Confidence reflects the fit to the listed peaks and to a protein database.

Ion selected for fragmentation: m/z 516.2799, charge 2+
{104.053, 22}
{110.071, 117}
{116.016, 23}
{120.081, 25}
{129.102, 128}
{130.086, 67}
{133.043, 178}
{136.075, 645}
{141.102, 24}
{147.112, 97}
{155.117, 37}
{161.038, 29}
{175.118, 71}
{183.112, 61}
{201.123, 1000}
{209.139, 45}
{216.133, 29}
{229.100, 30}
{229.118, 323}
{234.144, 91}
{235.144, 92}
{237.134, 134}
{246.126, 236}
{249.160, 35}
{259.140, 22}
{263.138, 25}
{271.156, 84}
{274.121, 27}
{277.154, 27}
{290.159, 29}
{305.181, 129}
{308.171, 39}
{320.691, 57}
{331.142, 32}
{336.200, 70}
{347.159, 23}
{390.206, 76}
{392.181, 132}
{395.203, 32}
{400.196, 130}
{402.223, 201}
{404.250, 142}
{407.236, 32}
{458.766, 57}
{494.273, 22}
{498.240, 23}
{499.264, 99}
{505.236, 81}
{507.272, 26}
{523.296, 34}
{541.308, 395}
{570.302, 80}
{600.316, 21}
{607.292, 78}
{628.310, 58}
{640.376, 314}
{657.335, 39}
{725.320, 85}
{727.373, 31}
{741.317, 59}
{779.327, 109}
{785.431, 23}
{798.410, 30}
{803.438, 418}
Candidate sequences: {"DLYVHVASK": "confident, 99%"}
Molecular formula: C47H74N12O14
Cleavages seen: 8 of 8
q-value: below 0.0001
Observed mass: 1030.545 Da
Labelled peaks:
147.112  y1
234.144  y2
305.181  y3
404.250  y4
541.308  y5
271.156  y5++
640.376  y6
320.691  y6++
803.438  y7
402.223  y7++
458.766  y8++
229.118  b2
392.181  b3
628.310  b5
727.373  b6
798.410  b7
129.102  y1-H2O
130.086  y1-NH3
216.133  y2-H2O
523.296  y5-H2O
785.431  y7-H2O
201.123  a2
600.316  a5
507.272  parent-H2O++
209.139  VH-CO internal
235.144  YV-CO internal
237.134  VH internal
249.160  LY-CO internal
263.138  YV internal
277.154  LY internal
308.171  HVA internal
336.200  VHV internal
395.203  HVAS internal
400.196  YVH internal
407.236  VHVA internal
499.264  YVHV internal
110.071  H immonium
136.075  Y immonium

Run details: Biological source: Marchantia polymorpha. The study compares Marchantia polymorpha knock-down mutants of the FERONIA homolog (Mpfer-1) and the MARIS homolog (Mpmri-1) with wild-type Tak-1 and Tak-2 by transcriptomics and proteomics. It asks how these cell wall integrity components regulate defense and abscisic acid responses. Sample details: run type: fraction series; material: thallus with rhizoids; pooled conditions: Tak-1, Tak-2, Mpfer-1, Mpmri-1; extract: strong cation exchange fractionation; fraction: SCX fraction 8. Digested with trypsin. How were the spectra acquired? On Q Exactive Plus, using HCD.